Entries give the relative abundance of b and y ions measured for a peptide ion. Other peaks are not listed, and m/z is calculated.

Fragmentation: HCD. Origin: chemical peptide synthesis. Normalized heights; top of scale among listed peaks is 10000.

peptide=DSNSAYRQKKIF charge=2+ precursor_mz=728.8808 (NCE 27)
646.341 | 10000 = b(11)++
589.799 | 6299 = b(10)++
671.367 | 1600 = y(11)++
1050.496 | 1300 = b(9)+
407.265 | 900 = y(3)+
279.170 | 400 = y(2)+
627.851 | 300 = y(10)++
1178.591 | 300 = b(10)+
404.141 | 200 = b(4)+
794.343 | 200 = b(7)+
819.520 | 200 = y(6)+
922.401 | 200 = b(8)+
982.583 | 200 = y(7)+
203.066 | 100 = b(2)+
525.752 | 100 = b(9)++
535.360 | 100 = y(4)+
570.830 | 100 = y(9)++
1053.620 | 100 = y(8)+
1140.652 | 100 = y(9)+

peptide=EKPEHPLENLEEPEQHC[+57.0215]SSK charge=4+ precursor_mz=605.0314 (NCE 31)
486.714 | 10000 = y(8)++
972.420 | 5801 = y(8)+
720.660 | 4099 = y(18)+++
599.609 | 2700 = y(15)+++
618.266 | 2600 = y(5)+
481.208 | 2300 = y(4)+
898.910 | 2200 = y(15)++
746.325 | 1801 = y(6)+
729.320 | 1600 = y(12)++
621.299 | 1400 = b(5)+
793.841 | 1300 = y(13)++
875.368 | 1200 = y(7)+
1101.463 | 1200 = y(9)+
645.295 | 1100 = y(16)+++
615.756 | 900 = y(10)++
551.235 | 800 = y(9)++
594.306 | 800 = b(10)++
321.177 | 700 = y(3)+
537.764 | 700 = b(9)++
672.298 | 700 = y(11)++
147.113 | 600 = y(1)+
234.145 | 600 = y(2)+
658.828 | 600 = b(11)++
309.637 | 500 = y(5)++
723.349 | 500 = b(12)++
967.439 | 500 = y(16)++
1230.505 | 500 = y(10)+
850.383 | 400 = y(14)++
373.666 | 300 = y(6)++
646.306 | 300 = b(16)+++
258.145 | 200 = b(2)+
600.620 | 200 = b(15)+++
416.222 | 100 = b(7)++
480.743 | 100 = b(8)++

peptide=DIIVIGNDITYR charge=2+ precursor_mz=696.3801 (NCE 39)
229.118 | 10000 = b(2)+
838.405 | 7402 = y(7)+
951.489 | 6499 = y(8)+
342.202 | 5698 = b(3)+
552.314 | 4199 = y(4)+
1050.558 | 3999 = y(9)+
175.119 | 2100 = y(1)+
439.230 | 1000 = y(3)+
441.271 | 900 = b(4)+
781.384 | 900 = y(6)+
1163.642 | 900 = y(10)+
338.182 | 700 = y(2)+
667.341 | 500 = y(5)+

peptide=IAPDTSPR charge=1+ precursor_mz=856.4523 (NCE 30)
460.251 | 10000 = y(4)+
272.172 | 1200 = y(2)+
672.331 | 900 = y(6)+
359.204 | 600 = y(3)+
175.119 | 400 = y(1)+
585.288 | 300 = b(6)+
743.368 | 200 = y(7)+

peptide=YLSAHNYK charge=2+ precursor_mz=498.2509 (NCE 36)
719.347 | 10000 = y(6)+
424.219 | 5200 = y(3)+
561.278 | 4500 = y(4)+
147.113 | 3000 = y(1)+
832.431 | 2500 = y(7)+
632.315 | 2000 = y(5)+
277.155 | 1899 = b(2)+
310.176 | 1100 = y(2)+
360.177 | 1100 = y(6)++
686.326 | 800 = b(6)+
281.143 | 700 = y(4)++
416.719 | 600 = y(7)++
316.661 | 200 = y(5)++
364.187 | 200 = b(3)+

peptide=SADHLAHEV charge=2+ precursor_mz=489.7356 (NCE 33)
366.675 | 10000 = b(7)++
595.283 | 8799 = b(6)+
353.188 | 5000 = y(6)++
431.196 | 4299 = b(8)++
524.246 | 4199 = b(5)+
384.188 | 3601 = y(3)+
732.342 | 3301 = b(7)+
159.076 | 3201 = b(2)+
411.162 | 3000 = b(4)+
455.225 | 2600 = y(4)+
568.309 | 2500 = y(5)+
410.701 | 2100 = y(7)++
705.368 | 2100 = y(6)+
820.395 | 1600 = y(7)+
118.086 | 1500 = y(1)+
446.220 | 1200 = y(8)++
274.103 | 900 = b(3)+
247.129 | 500 = y(2)+
861.385 | 400 = b(8)+

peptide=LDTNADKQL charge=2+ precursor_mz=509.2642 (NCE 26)
229.118 | 10000 = b(2)+
789.410 | 9702 = y(7)+
904.437 | 5698 = y(8)+
886.427 | 5200 = b(8)+
574.320 | 4500 = y(5)+
688.362 | 4299 = y(6)+
132.102 | 3601 = y(1)+
503.282 | 3401 = y(4)+
395.209 | 2900 = y(7)++
443.717 | 2700 = b(8)++
758.368 | 2400 = b(7)+
444.209 | 2300 = b(4)+
330.166 | 1801 = b(3)+
260.160 | 1500 = y(2)+
515.246 | 1500 = b(5)+
388.255 | 1400 = y(3)+
630.273 | 1400 = b(6)+
379.688 | 300 = b(7)++
344.685 | 200 = y(6)++
452.722 | 200 = y(8)++

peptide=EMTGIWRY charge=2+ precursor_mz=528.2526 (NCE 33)
524.262 | 10000 = y(3)+
795.415 | 7202 = y(6)+
694.367 | 6299 = y(5)+
637.346 | 2300 = y(4)+
338.182 | 1700 = y(2)+
182.081 | 1600 = y(1)+
261.090 | 900 = b(2)+
319.176 | 300 = y(4)++
926.455 | 300 = y(7)+
398.211 | 200 = y(6)++

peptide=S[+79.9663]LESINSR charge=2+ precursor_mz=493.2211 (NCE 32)
576.310 | 10000 = y(5)+
705.353 | 5698 = y(6)+
376.194 | 2100 = y(3)+
489.278 | 2000 = y(4)+
175.119 | 800 = y(1)+
818.437 | 700 = y(7)+
262.151 | 600 = y(2)+
281.090 | 400 = b(2)+
410.132 | 300 = b(3)+
353.180 | 100 = y(6)++

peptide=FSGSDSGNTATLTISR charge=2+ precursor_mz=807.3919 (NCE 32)
1120.596 | 10000 = y(11)+
1033.564 | 9399 = y(10)+
690.414 | 6699 = y(6)+
761.452 | 6499 = y(7)+
862.499 | 6299 = y(8)+
476.283 | 5698 = y(4)+
1235.623 | 5400 = y(12)+
1379.676 | 4299 = y(14)+
235.108 | 3799 = b(2)+
589.367 | 3799 = y(5)+
976.542 | 3501 = y(9)+
262.151 | 3000 = y(2)+
175.119 | 1899 = y(1)+
1322.655 | 1801 = y(13)+
375.235 | 1700 = y(3)+
1466.708 | 1300 = y(15)+
494.188 | 800 = b(5)+
379.161 | 700 = b(4)+

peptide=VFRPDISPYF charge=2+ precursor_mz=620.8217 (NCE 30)
815.441 | 10000 = b(7)+
166.086 | 7100 = y(1)+
456.751 | 4500 = b(8)++
426.202 | 3501 = y(3)+
1075.557 | 3501 = b(9)+
615.325 | 2300 = b(5)+
728.409 | 2300 = b(6)+
329.150 | 1400 = y(2)+
403.245 | 1200 = b(3)+
408.224 | 900 = b(7)++
538.282 | 700 = b(9)++
513.234 | 400 = y(4)+
994.499 | 300 = y(8)+
247.144 | 200 = b(2)+
500.298 | 200 = b(4)+

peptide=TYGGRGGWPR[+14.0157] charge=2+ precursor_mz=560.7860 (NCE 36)
189.135 | 10000 = y(1)+
586.310 | 9302 = y(5)+
835.385 | 9302 = b(8)+
529.288 | 4199 = y(4)+
286.187 | 3401 = y(2)+
265.118 | 3101 = b(2)+
510.262 | 2900 = y(9)++
649.305 | 1100 = b(7)+
932.437 | 1100 = b(9)+
428.730 | 1000 = y(8)++
535.262 | 1000 = b(5)+
322.140 | 700 = b(3)+

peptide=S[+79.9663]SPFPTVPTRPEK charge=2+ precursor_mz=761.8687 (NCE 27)
727.410 | 10000 = y(6)+
1024.579 | 8301 = y(9)+
634.854 | 5200 = y(11)++
512.793 | 4600 = y(9)++
1171.647 | 4600 = y(10)+
678.370 | 2000 = y(12)++
826.478 | 1000 = y(7)+
927.526 | 800 = y(8)+
499.159 | 500 = b(4)+
586.327 | 400 = y(10)++
147.113 | 300 = y(1)+
352.090 | 300 = b(3)+
529.309 | 200 = y(4)+
796.328 | 200 = b(7)+
1150.529 | 200 = b(10)+
1268.700 | 200 = y(11)+
630.357 | 100 = y(5)+